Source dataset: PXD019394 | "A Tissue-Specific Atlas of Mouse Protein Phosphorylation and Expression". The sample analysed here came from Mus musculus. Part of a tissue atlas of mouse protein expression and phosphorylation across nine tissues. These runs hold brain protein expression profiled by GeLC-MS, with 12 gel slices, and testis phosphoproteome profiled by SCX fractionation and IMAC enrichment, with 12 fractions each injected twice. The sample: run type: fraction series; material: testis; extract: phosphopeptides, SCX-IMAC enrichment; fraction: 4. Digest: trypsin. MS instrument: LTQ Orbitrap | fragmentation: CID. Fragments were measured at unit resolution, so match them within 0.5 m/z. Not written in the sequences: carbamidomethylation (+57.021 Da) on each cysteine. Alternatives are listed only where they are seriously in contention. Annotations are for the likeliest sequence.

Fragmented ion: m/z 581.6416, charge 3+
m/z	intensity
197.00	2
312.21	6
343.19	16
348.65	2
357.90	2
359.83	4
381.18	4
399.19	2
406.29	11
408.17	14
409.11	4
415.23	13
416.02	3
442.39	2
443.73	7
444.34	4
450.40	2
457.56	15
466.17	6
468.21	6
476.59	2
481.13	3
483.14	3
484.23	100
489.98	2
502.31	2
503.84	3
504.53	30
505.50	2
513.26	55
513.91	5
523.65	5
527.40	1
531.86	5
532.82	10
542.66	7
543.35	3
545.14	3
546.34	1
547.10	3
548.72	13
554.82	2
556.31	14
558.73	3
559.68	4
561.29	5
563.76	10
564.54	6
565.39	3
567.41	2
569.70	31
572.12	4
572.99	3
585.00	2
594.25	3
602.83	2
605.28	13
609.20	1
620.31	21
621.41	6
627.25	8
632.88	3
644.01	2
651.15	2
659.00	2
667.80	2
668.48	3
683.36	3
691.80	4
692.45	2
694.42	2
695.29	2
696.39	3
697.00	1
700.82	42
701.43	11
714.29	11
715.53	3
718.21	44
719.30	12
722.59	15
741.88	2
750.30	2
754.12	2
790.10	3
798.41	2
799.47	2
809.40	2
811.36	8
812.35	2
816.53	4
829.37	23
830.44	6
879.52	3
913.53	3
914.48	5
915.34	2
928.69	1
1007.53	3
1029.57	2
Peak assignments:
343.19 y3
556.31 y5
627.25 y6
714.29 y7
829.37 y8
415.23 y8(2+)
513.26 y10(2+)
569.70 y11(2+)
605.28 b5
718.21 b6
914.48 b8
457.56 b8(2+)
700.82 b13(2+)
406.29 y8-18(2+)
408.17 b4-98
620.31 b6-98
816.53 b8-98
466.17 b9-98(2+)
381.18 a3
621.41 b6-98 iso1
719.30 b6 iso1
830.44 y8 iso1
915.34 b8 iso1
Peptide: LQS(+79.97)PVLPVDSANVPVK
Match confidence: almost certain, 99%
Modified residues: phosphorylation on S3
Precursor mass error: +0.8 ppm
Backbone bonds with an ion: 7 of 15
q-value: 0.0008